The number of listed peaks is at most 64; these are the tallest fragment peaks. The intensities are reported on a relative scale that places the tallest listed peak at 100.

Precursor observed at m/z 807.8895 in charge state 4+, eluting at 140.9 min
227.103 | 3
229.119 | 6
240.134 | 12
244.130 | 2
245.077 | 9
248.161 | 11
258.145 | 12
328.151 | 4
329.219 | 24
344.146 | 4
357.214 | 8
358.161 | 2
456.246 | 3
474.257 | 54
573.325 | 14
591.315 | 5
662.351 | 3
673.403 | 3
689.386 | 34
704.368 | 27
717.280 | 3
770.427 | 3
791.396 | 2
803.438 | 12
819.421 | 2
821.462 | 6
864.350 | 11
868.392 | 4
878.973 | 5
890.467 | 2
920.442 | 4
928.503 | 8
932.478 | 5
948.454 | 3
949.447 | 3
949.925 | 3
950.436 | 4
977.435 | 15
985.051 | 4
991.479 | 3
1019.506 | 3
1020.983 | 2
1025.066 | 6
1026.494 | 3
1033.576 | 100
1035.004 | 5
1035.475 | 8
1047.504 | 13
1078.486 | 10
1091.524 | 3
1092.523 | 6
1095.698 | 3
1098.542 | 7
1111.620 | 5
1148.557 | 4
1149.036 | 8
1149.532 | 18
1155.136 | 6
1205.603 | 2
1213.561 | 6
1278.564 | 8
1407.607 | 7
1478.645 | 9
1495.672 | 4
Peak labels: {"internal PE": 227.103, "y4-NH3++": 229.119, "internal KE-H2O": 240.134, "internal DE": 245.077, "y2": 248.161, "internal KE": 258.145, "internal PET": 328.151, "internal DEV": 344.146, "internal IDE": 358.161, "y4-H2O": 456.246, "y4": 474.257, "y5": 573.325, "y6": 704.368, "b6": 717.280, "y7": 803.438, "b7": 864.350, "b15++": 868.392, "y8": 932.478, "a8": 949.447, "b16++": 949.925, "b8": 977.435, "y9": 1047.504, "b9": 1078.486, "b19++": 1091.524, "b20++": 1149.036, "b10": 1149.532, "b21++": 1213.561, "b11": 1278.564, "b12": 1407.607, "b13": 1478.645}
Top hit: DTDRDNFLTAEEAKEYGLIDEVMVPETK
Est. probability: 99%
Modifications: none | Chemical formula: C139H218N34O52S | Monoisotopic mass: 3227.5180 Da | Precursor mass error: +3.4 ppm | Share of listed intensity explained: 51% | Cleavages seen: 17 of 27 | From protein: ATP-dependent Clp protease proteolytic subunit (clpP, P63785) | Residues: 168-195 | Stretches of unproven order: D1-N6, K14-E15, G17-I19, P25-E26, T27-K28

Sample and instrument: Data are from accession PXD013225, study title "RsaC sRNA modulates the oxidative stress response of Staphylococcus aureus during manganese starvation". Sample from Staphylococcus aureus. Experimental condition: material: cytoplasmic proteins; method: label-free nanoLC-MS/MS. Cleavage enzyme: trypsin.